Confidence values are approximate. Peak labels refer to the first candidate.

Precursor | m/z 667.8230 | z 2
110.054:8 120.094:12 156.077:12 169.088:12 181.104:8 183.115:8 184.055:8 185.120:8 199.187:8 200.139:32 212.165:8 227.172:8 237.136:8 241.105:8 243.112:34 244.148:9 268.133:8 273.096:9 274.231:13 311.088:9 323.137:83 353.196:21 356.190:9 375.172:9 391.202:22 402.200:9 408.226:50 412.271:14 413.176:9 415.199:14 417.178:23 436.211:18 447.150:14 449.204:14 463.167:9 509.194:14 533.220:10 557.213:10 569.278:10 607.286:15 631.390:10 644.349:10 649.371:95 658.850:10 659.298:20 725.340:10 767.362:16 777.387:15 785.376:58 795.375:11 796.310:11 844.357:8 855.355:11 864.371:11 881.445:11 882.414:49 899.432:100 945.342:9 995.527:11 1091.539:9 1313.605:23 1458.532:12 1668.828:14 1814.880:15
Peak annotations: 156.077 (y1), 243.112 (y2), 356.190 (y3), 785.376 (y8), 899.432 (y9), 323.137 (b3), 436.211 (b4), 607.286 (b6), 767.362 (y8-H2O), 881.445 (y9-H2O), 882.414 (y9-NH3), 533.220 (b5-NH3), 181.104 (a2), 408.226 (a4), 659.298 (parent-NH3^2)
Best hit: (-17.03)-QPNINGSVDAISH, 0.99
Mods: cyclisation to pyroglutamate on the N-terminus
Chemical formula: C56H87N17O21
Error: +3.9 ppm
Share of listed intensity explained: 43%
Protein's organism: Homo sapiens
Neutral mass: 1333.631 Da

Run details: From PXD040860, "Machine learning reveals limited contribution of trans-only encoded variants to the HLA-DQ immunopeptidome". Sample organism: Homo sapiens. Conditions of this sample: run type: fraction series; strain: IHW09063; material: HLA-homozygous B lymphoblastoid cells; medium: RPMI with 15% fetal bovine serum and sodium pyruvate; extract: HLA-DQ-bound peptides (SPVL3 antibody affinity eluate); fraction: RP-HPLC fraction 19. Keep in mind that nobody digested this sample with a protease before measuring it. The instrument in this experiment was TripleTOF 5600.